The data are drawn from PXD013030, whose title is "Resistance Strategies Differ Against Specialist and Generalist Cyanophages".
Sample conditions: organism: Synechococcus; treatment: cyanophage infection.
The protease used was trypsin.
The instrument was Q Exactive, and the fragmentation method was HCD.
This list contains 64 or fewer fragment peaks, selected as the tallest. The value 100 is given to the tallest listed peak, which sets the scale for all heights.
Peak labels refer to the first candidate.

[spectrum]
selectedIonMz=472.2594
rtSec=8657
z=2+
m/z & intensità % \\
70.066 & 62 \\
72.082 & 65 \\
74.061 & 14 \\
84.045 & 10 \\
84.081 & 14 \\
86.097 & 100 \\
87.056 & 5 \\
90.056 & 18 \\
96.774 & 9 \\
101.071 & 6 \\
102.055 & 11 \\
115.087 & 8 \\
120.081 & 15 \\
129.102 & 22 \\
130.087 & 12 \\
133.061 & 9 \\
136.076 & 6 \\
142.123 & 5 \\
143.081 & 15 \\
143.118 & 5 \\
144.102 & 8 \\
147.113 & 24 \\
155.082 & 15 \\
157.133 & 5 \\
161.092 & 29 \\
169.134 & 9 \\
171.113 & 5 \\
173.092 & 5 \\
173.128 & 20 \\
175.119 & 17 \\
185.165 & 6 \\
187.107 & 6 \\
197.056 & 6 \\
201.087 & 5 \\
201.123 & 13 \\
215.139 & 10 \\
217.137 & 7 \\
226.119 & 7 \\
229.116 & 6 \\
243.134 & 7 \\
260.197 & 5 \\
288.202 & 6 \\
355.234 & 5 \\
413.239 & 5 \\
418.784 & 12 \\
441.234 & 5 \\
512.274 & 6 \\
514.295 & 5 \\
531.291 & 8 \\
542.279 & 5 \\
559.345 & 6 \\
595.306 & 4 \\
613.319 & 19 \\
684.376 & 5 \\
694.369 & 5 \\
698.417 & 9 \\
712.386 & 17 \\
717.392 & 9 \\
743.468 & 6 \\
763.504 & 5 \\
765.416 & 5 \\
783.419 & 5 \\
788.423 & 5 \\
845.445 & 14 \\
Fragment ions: 90.06 is y(1) +A, 161.09 is y(2) +A, 413.24 is b(4), 542.28 is b(5) +E, 613.32 is b(6) +A, 712.39 is b(7) +V, 783.42 is b(8) +A, 143.08 is y(2)-H2O, 595.31 is b(6)-H2O, 694.37 is b(7)-H2O, 765.42 is b(8)-H2O, 74.06 is a(1), 171.11 is a(2), 173.09 is internal EA-CO, 201.09 is internal EA, 215.14 is internal LT, 441.23 is internal PLTE, 512.27 is internal PLTEA, 70.07 is Imm-P, 72.08 is Imm-V, 84.05 is Imm-E-H2O, 86.10 is Imm-L/I, 102.06 is Imm-E
Top hit: TPLTEAVAAA
Confidence in the match: 0.99
PTMs: none
Calculated monoisotopic mass: 942.5022 Da
Error: +2.2 ppm
Neutral mass: 942.504 Da
Stretches of unproven order: T1-T4